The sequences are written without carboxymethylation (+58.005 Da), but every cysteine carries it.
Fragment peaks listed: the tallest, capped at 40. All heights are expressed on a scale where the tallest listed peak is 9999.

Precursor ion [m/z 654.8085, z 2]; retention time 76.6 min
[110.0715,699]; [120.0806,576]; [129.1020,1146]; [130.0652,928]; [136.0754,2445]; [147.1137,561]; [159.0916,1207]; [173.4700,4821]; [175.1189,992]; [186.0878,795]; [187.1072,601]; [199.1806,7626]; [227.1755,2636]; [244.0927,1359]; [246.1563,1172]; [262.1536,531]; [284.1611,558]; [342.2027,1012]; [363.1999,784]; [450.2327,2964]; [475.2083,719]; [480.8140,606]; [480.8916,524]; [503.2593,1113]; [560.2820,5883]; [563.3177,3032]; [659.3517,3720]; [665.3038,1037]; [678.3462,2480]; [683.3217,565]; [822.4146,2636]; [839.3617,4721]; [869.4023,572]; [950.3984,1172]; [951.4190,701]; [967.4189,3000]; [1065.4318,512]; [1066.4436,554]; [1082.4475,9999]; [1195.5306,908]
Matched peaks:
* 175.1189 = y1 +R
* 262.1536 = y2 +S
* 363.1999 = y3 +T
* 450.2327 = y4 +S
* 563.3177 = y5 +L
* 678.3462 = y6 +D
* 839.3617 = y7 +C
* 967.4189 = y8 +Q
* 1082.4475 = y9 +D
* 1195.5306 = y10 +L
* 227.1755 = b2 +LL
* 342.2027 = b3 +D
* 950.3984 = y8-17
* 475.2083 = y8-18^2
* 199.1806 = a2
* 244.0927 = DQ internal
Proposed peptides:
  LLDQCDLSTSR | 99%
PTMs: only the fixed ones; Theoretical neutral mass: 1307.6027 Da; Precursor error: -0.2 ppm; Matched intensity: 56%; Backbone bonds with an ion: 10 of 10; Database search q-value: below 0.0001; Protein: BTB/POZ domain-containing protein KCTD3 (KCTD3, Q9Y597); Neutral mass: 1307.602 Da; Stretches of unproven order: none

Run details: The sample material stems from Homo sapiens. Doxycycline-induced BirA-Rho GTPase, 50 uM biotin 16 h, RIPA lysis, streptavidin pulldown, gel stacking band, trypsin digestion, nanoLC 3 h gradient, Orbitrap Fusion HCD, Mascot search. Recorded for this sample: material: immortalized podocytes, streptavidin pulldown; treatment: BioID bait Cdc42; genotype: wild type. The proteins had been digested by trypsin. Instrument used: Orbitrap Fusion.